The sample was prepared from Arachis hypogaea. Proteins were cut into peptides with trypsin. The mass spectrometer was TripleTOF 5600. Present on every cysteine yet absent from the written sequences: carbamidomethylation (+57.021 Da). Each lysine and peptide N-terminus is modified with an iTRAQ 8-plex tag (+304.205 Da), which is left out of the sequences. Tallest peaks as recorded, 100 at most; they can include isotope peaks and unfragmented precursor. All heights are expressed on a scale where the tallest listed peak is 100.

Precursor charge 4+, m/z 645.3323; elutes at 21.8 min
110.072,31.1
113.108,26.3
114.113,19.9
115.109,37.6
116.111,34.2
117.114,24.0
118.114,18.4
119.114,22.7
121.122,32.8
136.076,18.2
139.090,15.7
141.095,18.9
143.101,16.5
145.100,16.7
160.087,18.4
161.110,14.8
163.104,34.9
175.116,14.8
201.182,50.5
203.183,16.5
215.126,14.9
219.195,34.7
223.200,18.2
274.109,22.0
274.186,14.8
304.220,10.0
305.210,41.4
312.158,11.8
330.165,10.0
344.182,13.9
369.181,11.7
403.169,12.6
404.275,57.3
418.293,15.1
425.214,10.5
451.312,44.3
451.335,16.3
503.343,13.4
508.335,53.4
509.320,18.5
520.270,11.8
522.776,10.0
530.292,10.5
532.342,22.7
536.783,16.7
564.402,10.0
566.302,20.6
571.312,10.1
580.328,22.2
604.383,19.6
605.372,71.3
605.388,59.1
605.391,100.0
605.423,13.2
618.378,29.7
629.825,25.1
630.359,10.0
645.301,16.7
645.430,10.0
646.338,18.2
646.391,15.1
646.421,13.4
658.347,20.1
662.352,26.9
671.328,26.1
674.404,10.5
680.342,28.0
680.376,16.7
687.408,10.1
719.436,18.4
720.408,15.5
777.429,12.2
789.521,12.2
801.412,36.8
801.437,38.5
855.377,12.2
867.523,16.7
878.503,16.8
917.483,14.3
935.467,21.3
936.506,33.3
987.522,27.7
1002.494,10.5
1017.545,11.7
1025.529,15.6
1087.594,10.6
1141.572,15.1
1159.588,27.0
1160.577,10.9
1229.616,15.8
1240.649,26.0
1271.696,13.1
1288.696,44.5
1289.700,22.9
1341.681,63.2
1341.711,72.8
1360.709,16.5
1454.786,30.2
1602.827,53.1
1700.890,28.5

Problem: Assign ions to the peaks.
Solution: y1 (451.312), y2 (508.335), y3 (605.391), y4 (720.408), y5 (777.429), y6 (878.503), b1 (404.275), b2 (503.343), b3 (618.378), b4 (719.436), b7^2 (536.783), b8 (1159.588), b9^2 (629.825), b10^2 (680.342), b12^2 (801.412), b13 (1700.890), b6-H2O (917.483), b8-H2O (1141.572), b9-H2O (1240.649), b10-H2O (1341.681), b11-H2O (1454.786), EVT internal (330.165), HSVT internal (425.214), H immonium (110.072), tag ion (305.210), reporter (113.108), reporter (114.113), reporter (115.109), reporter (116.111), reporter (117.114), reporter (118.114), reporter (119.114), reporter (121.122)

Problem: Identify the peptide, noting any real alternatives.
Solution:
* VVDTSEHSVTIEVTGDPGK - 0.99

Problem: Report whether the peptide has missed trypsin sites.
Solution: No missed cleavages.

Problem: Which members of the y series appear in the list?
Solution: y1, y2, y3, y4, y5 and y6.

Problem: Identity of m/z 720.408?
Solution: The peak at m/z 720.408 is assigned to y4, which represents the last 4 residues (DPGK), charge 1+.

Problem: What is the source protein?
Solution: ACT domain-containing protein (Ahy_A03g010705, A0A445DN93), residues 207 to 225 (shared; other genes: 1).